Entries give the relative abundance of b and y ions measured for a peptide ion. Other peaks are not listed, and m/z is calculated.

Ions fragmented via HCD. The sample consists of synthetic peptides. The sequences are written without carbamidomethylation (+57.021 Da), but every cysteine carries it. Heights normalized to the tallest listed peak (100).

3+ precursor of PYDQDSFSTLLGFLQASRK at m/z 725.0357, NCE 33
m=147.113 h=3 (y1)
m=261.123 h=10 (b2)
m=295.174 h=1 (y5^2+)
m=303.214 h=2 (y2)
m=351.716 h=5 (y6^2+)
m=376.150 h=14 (b3)
m=390.246 h=9 (y3)
m=425.251 h=7 (y7^2+)
m=453.761 h=11 (y8^2+)
m=461.283 h=18 (y4)
m=504.209 h=10 (b4)
m=510.303 h=10 (y9^2+)
m=566.846 h=4 (y10^2+)
m=589.342 h=35 (y5)
m=617.369 h=2 (y11^2+)
m=619.236 h=17 (b5)
m=660.885 h=3 (y12^2+)
m=702.426 h=29 (y6)
m=706.268 h=10 (b6)
m=734.420 h=4 (y13^2+)
m=777.936 h=7 (y14^2+)
m=849.494 h=18 (y7)
m=853.336 h=9 (b7)
m=899.478 h=6 (y16^2+)
m=906.516 h=100 (y8)
m=940.368 h=3 (b8)
m=956.992 h=16 (y17^2+)
m=1019.600 h=41 (y9)
m=1038.523 h=8 (y18^2+)
m=1041.416 h=9 (b9)
m=1132.684 h=10 (y10)
m=1154.500 h=6 (b10)
m=1233.731 h=5 (y11)
m=1267.584 h=1 (b11)
m=1320.763 h=5 (y12)
m=1324.606 h=2 (b12)
m=1467.832 h=2 (y13)
m=1554.864 h=1 (y14)
m=1669.891 h=1 (y15)

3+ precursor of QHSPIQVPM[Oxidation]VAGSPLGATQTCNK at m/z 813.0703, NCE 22
m=147.113 h=4 (y1)
m=421.186 h=5 (y3)
m=517.758 h=16 (b9^2+)
m=522.234 h=13 (y4)
m=545.271 h=65 (y10^2+)
m=567.292 h=31 (b10^2+)
m=588.788 h=15 (y11^2+)
m=602.811 h=39 (b11^2+)
m=617.298 h=14 (y12^2+)
m=631.322 h=16 (b12^2+)
m=650.293 h=4 (y5)
m=652.817 h=8 (y13^2+)
m=674.838 h=63 (b13^2+)
m=691.352 h=16 (b6)
m=751.340 h=16 (y6)
m=779.906 h=17 (b15^2+)
m=790.421 h=88 (b7)
m=822.377 h=14 (y7)
m=824.395 h=100 (y16^2+)
m=843.935 h=7 (b17^2+)
m=873.929 h=7 (y17^2+)
m=879.399 h=34 (y8)
m=1034.509 h=5 (b9)
m=1089.536 h=84 (y10)
m=1133.577 h=6 (b10)
m=1176.568 h=6 (y11)
m=1204.614 h=5 (b11)
m=1233.589 h=37 (y12)
m=1304.626 h=14 (y13)
m=1348.668 h=15 (b13)

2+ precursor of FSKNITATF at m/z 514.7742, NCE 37
m=166.086 h=100 (y1)
m=235.108 h=7 (b2)
m=267.134 h=58 (y2)
m=338.171 h=1 (y3)
m=346.192 h=3 (b6^2+)
m=363.203 h=6 (b3)
m=381.711 h=2 (b7^2+)
m=432.235 h=3 (b8^2+)
m=477.246 h=17 (b4)
m=590.330 h=13 (b5)
m=691.377 h=7 (b6)
m=762.414 h=10 (b7)
m=794.441 h=2 (y7)
m=863.462 h=5 (b8)
m=881.473 h=2 (y8)

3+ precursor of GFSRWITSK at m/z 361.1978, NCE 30
m=147.113 h=41 (y1)
m=168.100 h=1 (y3^2+)
m=205.097 h=9 (b2)
m=224.642 h=1 (y4^2+)
m=234.145 h=40 (y2)
m=292.129 h=1 (b3)
m=335.193 h=35 (y3)
m=395.732 h=4 (y6^2+)
m=439.248 h=100 (y7^2+)
m=448.230 h=10 (b4)
m=448.277 h=2 (y4)
m=512.782 h=2 (y8^2+)
m=747.394 h=1 (b6)

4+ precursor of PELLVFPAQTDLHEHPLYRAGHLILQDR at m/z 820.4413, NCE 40
m=175.119 h=43 (y1)
m=227.103 h=100 (b2)
m=266.148 h=2 (y4^2+)
m=290.146 h=5 (y2)
m=340.187 h=76 (b3)
m=418.204 h=3 (y3)
m=453.271 h=17 (b4)
m=531.289 h=5 (y4)
m=552.339 h=3 (b5)
m=644.373 h=3 (y5)
m=652.350 h=3 (y16^3+)
m=671.373 h=2 (y11^2+)
m=690.045 h=2 (y17^3+)
m=757.457 h=4 (y6)
m=762.070 h=2 (y19^3+)
m=776.441 h=24 (y13^2+)
m=828.435 h=2 (y21^3+)
m=841.436 h=4 (b22^3+)
m=844.971 h=25 (y14^2+)
m=860.786 h=6 (y22^3+)
m=894.516 h=2 (y7)
m=909.492 h=11 (y15^2+)
m=951.537 h=3 (y8)
m=978.022 h=12 (y16^2+)
m=1022.574 h=6 (y9)
m=1034.564 h=13 (y17^2+)
m=1035.549 h=7 (b27^3+)
m=1092.077 h=6 (y18^2+)
m=1142.601 h=9 (y19^2+)
m=1206.630 h=3 (y20^2+)
m=1242.149 h=5 (y21^2+)
m=1290.675 h=7 (y22^2+)
m=1324.715 h=3 (b12)

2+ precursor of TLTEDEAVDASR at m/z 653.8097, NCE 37
m=175.119 h=26 (y1)
m=215.139 h=69 (b2)
m=333.188 h=92 (y3)
m=448.215 h=32 (y4)
m=547.283 h=40 (y5)
m=618.321 h=41 (y6)
m=747.363 h=57 (y7)
m=862.390 h=96 (y8)
m=991.433 h=38 (y9)
m=1092.480 h=100 (y10)

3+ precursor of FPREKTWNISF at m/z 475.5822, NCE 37
m=166.086 h=100 (y1)
m=201.118 h=3 (b3^2+)
m=245.128 h=2 (b2)
m=253.118 h=21 (y2)
m=401.230 h=4 (b3)
m=473.251 h=5 (b7^2+)
m=512.759 h=3 (y8^2+)
m=530.272 h=16 (b4)
m=658.367 h=7 (b5)
m=759.415 h=3 (b6)
m=945.494 h=4 (b7)
m=1059.537 h=6 (b8)

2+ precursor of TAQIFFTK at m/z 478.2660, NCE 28
m=147.113 h=22 (y1)
m=173.092 h=70 (b2)
m=248.160 h=22 (y2)
m=271.652 h=4 (y4^2+)
m=301.151 h=23 (b3)
m=392.224 h=13 (y6^2+)
m=395.229 h=25 (y3)
m=427.742 h=4 (y7^2+)
m=542.297 h=54 (y4)
m=655.381 h=59 (y5)
m=783.440 h=100 (y6)
m=854.477 h=19 (y7)

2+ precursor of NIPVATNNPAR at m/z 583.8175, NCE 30
m=175.119 h=4 (y1)
m=228.134 h=11 (b2)
m=325.187 h=1 (b3)
m=343.209 h=6 (y3)
m=372.193 h=1 (y7^2+)
m=421.728 h=1 (y8^2+)
m=457.252 h=3 (y4)
m=470.254 h=89 (y9^2+)
m=526.796 h=1 (y10^2+)
m=571.295 h=7 (y5)
m=672.342 h=17 (y6)
m=743.379 h=63 (y7)
m=824.426 h=1 (b8)
m=842.448 h=16 (y8)
m=921.479 h=1 (b9)
m=939.501 h=100 (y9)

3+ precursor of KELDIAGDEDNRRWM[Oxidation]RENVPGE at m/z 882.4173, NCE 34
m=148.060 h=21 (y1)
m=258.145 h=41 (b2)
m=302.135 h=100 (y3)
m=371.229 h=33 (b3)
m=486.256 h=57 (b4)
m=599.340 h=22 (b5)
m=645.306 h=11 (y10^2+)
m=670.377 h=14 (b6)
m=756.874 h=11 (b13^2+)
m=780.378 h=37 (y12^2+)
m=800.390 h=22 (y7)
m=842.425 h=30 (b8)
m=902.413 h=20 (y14^2+)
m=947.425 h=15 (y8)
m=1023.956 h=14 (y17^2+)
m=1080.498 h=15 (y18^2+)
m=1086.495 h=17 (b10)